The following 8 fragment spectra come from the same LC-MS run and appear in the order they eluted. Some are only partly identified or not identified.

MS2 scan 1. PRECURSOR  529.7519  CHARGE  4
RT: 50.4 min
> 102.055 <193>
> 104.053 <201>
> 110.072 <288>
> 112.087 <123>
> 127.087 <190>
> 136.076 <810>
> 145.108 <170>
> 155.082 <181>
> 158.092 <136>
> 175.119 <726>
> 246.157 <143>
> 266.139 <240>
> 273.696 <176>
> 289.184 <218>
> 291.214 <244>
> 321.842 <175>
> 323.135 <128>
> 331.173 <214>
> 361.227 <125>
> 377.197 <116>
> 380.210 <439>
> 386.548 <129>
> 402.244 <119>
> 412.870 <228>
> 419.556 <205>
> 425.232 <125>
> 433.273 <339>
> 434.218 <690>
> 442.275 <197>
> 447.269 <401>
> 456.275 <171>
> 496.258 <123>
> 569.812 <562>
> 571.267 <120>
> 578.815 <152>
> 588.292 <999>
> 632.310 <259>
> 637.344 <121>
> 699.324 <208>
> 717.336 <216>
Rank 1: (itraq4)-RGS(ph)K(itraq4)GHMNYEGPGMAR
Match confidence: 0.95
Calculated mass: 2114.9747 Da
Precursor mass error: +1.8 ppm
Observed mass: 2114.978 Da
Stretches of unproven order: R1-H6, M7-N8
Peaks accounted for:
588.29: y6
136.08: immonium Y
175.12: y1
434.22: y4
569.81: b8-H3PO4²⁺
447.27: b6-H3PO4²⁺
110.07: immonium H
266.14: y5²⁺
412.87: b8³⁺
717.34: y7
331.17: b6³⁺
699.32: y7-H2O
104.05: immonium M
102.06: immonium E
127.09: int GP-CO
155.08: int GP
145.11: intact tag
246.16: y2
158.09: y1-NH3
112.09: immonium R-NH3
496.26: b6²⁺
571.27: y6-NH3
377.20: y3

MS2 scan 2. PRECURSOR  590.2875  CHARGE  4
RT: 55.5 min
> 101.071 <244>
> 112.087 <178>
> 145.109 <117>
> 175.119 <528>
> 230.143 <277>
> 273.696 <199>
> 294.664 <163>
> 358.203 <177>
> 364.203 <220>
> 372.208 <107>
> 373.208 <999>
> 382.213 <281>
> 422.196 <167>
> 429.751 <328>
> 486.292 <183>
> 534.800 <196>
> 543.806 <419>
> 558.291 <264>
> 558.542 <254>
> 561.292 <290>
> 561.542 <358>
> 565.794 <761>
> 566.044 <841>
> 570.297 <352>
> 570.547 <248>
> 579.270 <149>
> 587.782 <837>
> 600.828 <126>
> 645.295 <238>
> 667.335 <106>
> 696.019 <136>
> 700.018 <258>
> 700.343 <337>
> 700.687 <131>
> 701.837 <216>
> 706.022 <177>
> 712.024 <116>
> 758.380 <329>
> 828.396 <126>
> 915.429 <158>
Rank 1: (itraq4)-GS(ph)SK(itraq4)DLLDNQSQEEQRR
Match confidence: 0.60
Next best: (itraq4)-GSS(ph)K(itraq4)DLLDNQSQEEQRR (0.40)
The peaks do not settle the modification site.
Observed mass: 2357.121 Da
Peaks accounted for (best match):
373.21: b5-H3PO4²⁺
566.04: precursor-H3PO4⁴⁺ M+1
587.78: y9²⁺
565.79: precursor-H3PO4⁴⁺
175.12: y1
543.81: b8-H3PO4²⁺
700.34: y5-NH3
758.38: y12²⁺
429.75: b6-H3PO4²⁺
230.14: y3²⁺
101.07: immonium Q
645.30: y10²⁺
701.84: y11²⁺
486.29: b7-H3PO4²⁺
112.09: immonium R-NH3
422.20: b5²⁺
294.66: y4²⁺
915.43: y7-NH3
579.27: y9-NH3²⁺
828.40: y6-NH3
600.83: b9-H3PO4²⁺
145.11: intact tag

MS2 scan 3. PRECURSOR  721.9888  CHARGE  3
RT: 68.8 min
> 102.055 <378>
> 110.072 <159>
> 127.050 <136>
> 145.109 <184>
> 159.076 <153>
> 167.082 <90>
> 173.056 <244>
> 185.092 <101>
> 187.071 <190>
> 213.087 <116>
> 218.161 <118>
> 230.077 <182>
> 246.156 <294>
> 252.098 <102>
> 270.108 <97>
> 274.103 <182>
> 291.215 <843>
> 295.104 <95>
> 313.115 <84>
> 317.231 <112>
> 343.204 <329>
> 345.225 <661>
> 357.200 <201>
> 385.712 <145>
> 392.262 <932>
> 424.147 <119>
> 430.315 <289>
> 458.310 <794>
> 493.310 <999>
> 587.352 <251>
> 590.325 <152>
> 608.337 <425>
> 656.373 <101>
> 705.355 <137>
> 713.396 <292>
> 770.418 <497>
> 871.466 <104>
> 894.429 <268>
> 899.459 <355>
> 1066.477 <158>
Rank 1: (itraq4)-TVLES(ph)GGETGDGDNDTTK(itraq4)
Match confidence: 0.99
Calculated mass: 2162.9460 Da
Precursor mass error: -0.7 ppm
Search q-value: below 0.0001
Observed mass: 2162.945 Da
Stretches of unproven order: S5-T9, G10-D11, G12-N14
Peaks accounted for:
493.31: y3
392.26: y2
291.22: y1
458.31: b3
345.23: b2
770.42: b7-H3PO4
608.34: y4
102.06: immonium E
899.46: b8-H3PO4
246.16: b1
713.40: b6-H3PO4
430.32: a3
894.43: y7
587.35: b4
173.06: int GD
187.07: int GE
145.11: intact tag
230.08: int DN
274.10: int TGD
1066.48: y9
159.08: int TG
590.33: y4-H2O
705.36: y5-NH3
218.16: a1
317.23: a2
656.37: b5-H3PO4

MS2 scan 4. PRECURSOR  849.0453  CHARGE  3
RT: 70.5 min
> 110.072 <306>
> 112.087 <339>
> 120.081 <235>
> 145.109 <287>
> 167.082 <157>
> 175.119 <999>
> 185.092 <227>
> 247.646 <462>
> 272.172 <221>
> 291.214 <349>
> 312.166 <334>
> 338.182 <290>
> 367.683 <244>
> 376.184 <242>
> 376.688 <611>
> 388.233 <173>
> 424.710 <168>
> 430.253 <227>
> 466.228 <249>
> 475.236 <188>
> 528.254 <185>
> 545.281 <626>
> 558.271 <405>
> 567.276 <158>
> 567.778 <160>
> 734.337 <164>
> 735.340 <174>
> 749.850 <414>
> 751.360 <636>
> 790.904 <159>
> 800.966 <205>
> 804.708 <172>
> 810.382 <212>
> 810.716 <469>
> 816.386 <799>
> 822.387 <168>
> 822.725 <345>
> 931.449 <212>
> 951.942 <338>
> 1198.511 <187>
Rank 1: (itraq4)-ERDHS(ph)PTPSVFNSDEERYR
Match confidence: 0.95
Calculated mass: 2544.1152 Da
Precursor mass error: -0.5 ppm
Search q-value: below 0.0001
Observed mass: 2544.114 Da
Stretches of unproven order: E1-R2, H4-T7, P8-D14
Peaks accounted for:
175.12: y1
816.39: precursor-H3PO4³⁺
751.36: b5-H3PO4
545.28: b3
376.69: y5²⁺
247.65: y3²⁺
749.85: y12²⁺
112.09: immonium R-NH3
951.94: y16-H3PO4²⁺
312.17: y4²⁺
110.07: immonium H
338.18: y2
145.11: intact tag
367.68: y5-H2O²⁺
376.18: b5-H3PO4²⁺
120.08: immonium F
430.25: b2
185.09: int PS
475.24: b7-H3PO4²⁺
1198.51: y9-NH3
528.25: b3-NH3
735.34: y5-NH3
424.71: b6-H3PO4²⁺
567.78: b9-H3PO4²⁺ M+1
567.28: b9-H3PO4²⁺
167.08: int PS-H2O

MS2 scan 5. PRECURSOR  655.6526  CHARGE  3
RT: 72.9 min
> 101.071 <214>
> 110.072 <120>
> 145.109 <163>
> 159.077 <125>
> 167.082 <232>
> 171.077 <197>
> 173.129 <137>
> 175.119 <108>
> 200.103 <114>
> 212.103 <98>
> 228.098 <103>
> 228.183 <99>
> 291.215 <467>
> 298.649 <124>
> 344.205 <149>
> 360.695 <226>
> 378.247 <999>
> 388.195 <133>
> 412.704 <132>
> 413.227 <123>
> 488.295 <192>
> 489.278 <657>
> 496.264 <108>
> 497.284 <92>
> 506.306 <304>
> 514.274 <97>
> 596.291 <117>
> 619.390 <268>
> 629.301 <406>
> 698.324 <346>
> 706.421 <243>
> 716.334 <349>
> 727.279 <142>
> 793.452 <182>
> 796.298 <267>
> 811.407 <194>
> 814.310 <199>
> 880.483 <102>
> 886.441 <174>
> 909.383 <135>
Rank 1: (itraq4)-AQS(ph)TDSLGTSSSLQSK(itraq4)
Match confidence: 0.90
Next best: (itraq4)-AQST(ph)DSLGTSSSLQSK(itraq4) (0.10)
The peaks do not settle the modification site.
Calculated mass: 1963.9343 Da
Precursor mass error: +0.8 ppm
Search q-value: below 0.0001
Observed mass: 1963.936 Da
Stretches of unproven order: A1-Q2, S3-D5, L7-T9
Peaks accounted for (best match):
378.25: y2
489.28: y3-NH3
291.22: y1
629.30: b5-H3PO4
716.33: b6-H3PO4
506.31: y3
619.39: y4
796.30: b6-H2O
706.42: y5
101.07: immonium Q
814.31: b6
488.30: y3-H2O
793.45: y6
886.44: b8-H3PO4
145.11: intact tag
344.21: b2
727.28: b5
909.38: b7-H2O
159.08: int GT
413.23: b3-H3PO4
880.48: y7
514.27: b4-H3PO4

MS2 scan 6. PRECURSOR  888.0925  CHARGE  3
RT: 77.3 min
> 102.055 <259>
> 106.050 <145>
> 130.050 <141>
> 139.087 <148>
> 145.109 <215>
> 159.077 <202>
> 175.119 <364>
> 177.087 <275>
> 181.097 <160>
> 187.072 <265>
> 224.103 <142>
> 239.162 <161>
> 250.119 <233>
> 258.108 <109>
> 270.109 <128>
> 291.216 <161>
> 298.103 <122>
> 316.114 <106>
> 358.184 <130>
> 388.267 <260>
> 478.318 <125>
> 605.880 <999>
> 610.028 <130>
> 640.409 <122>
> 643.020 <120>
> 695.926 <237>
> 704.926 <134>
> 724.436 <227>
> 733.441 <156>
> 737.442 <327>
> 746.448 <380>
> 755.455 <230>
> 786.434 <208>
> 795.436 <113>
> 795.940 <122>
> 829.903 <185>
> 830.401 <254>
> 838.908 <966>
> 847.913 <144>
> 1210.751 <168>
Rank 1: (itraq4)-ITRK(itraq4)PASVS(ph)PTT(ph)PTSPTEGEAS
Match confidence: 0.30
Next best: (itraq4)-ITRK(itraq4)PASVS(ph)PTTPTS(ph)PTEGEAS (0.30); (itraq4)-ITRK(itraq4)PAS(ph)VSPTT(ph)PTSPTEGEAS (0.05); (itraq4)-ITRK(itraq4)PAS(ph)VSPTTPTS(ph)PTEGEAS (0.05); something unlisted (0.30)
The peaks do not settle the modification site.
Observed mass: 2661.256 Da
Peaks accounted for (best match):
605.88: b9-H3PO4²⁺
177.09: y2
102.06: immonium E
145.11: intact tag
159.08: y2-H2O
1210.75: b9-H3PO4
106.05: y1
704.93: b11-H3PO4²⁺
478.32: b6²⁺
795.94: b12-H3PO4²⁺ M+1
298.10: int EGE-H2O
795.44: b12-H3PO4²⁺
258.11: int GEA
316.11: int EGE

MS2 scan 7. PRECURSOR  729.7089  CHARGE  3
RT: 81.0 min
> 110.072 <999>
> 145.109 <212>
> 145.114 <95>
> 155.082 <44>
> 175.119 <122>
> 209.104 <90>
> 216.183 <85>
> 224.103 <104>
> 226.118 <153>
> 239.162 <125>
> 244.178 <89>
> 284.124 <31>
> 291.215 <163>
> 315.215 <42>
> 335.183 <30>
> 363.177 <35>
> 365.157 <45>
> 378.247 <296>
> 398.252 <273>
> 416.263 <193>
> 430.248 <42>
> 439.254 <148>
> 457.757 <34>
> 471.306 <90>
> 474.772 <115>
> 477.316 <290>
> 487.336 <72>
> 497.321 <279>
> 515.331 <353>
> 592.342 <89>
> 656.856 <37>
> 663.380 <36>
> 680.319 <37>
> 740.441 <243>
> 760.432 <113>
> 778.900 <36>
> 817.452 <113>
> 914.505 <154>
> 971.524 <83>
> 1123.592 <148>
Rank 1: (itraq4)-VATVPQHATS(ph)GPGPADVSK(itraq4)
Match confidence: 0.60
Next best: (itraq4)-VATVPQHAT(ph)SGPGPADVSK(itraq4) (0.35)
The peaks do not settle the modification site.
Observed mass: 2186.105 Da
Peaks accounted for (best match):
110.07: immonium H
515.33: b4
378.25: y2
477.32: y3
497.32: b4-H2O
398.25: b3-H2O
740.44: b6
145.11: intact tag
416.26: b3
291.22: y1
914.51: y8
226.12: int PQ
439.25: b7²⁺
239.16: y3²⁺
474.77: b8²⁺
760.43: y6
817.45: y7
209.10: int HA
244.18: b1
592.34: y4
216.18: a1
971.52: y9
487.34: a4
155.08: int GP
315.22: b2
430.25: b7-H2O²⁺
663.38: y5
363.18: int PQH
457.76: y8²⁺
284.12: int PAD

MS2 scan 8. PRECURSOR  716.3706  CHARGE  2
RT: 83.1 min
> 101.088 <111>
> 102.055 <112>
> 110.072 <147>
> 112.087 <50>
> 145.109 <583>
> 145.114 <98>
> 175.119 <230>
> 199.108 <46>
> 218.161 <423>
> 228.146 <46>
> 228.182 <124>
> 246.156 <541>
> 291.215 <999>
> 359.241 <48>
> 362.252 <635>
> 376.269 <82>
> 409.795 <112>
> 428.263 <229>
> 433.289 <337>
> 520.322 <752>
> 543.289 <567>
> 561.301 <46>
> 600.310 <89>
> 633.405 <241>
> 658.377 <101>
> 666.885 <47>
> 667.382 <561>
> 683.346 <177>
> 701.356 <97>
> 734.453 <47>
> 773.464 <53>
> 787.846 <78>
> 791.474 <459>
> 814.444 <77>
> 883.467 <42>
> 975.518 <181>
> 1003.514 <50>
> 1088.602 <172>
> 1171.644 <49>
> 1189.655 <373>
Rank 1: (itraq4)-TIS(ph)DGTISAAK(itraq4)
Match confidence: 0.99
Calculated mass: 1430.7262 Da
Precursor mass error: +0.3 ppm
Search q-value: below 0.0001
Observed mass: 1430.727 Da
Stretches of unproven order: S3-D4
Peaks accounted for:
291.22: y1
520.32: y4
362.25: y2
145.11: intact tag
543.29: b4-H3PO4
667.38: precursor-H3PO4²⁺
246.16: b1
791.47: y7
218.16: a1
433.29: y3
633.41: y5
428.26: b3-H3PO4
975.52: y9-H3PO4
1088.60: y10-H3PO4
701.36: b6-H3PO4
600.31: b5-H3PO4
814.44: b7-H3PO4
773.46: y7-H2O
359.24: b2
734.45: y6

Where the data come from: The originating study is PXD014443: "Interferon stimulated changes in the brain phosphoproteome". The material is from Mus musculus. Recorded for this sample: material: primary astrocytes; extract: singly phosphorylated peptides; fraction: 2. Digestion of the proteins employed trypsin. Data were collected on Q Exactive.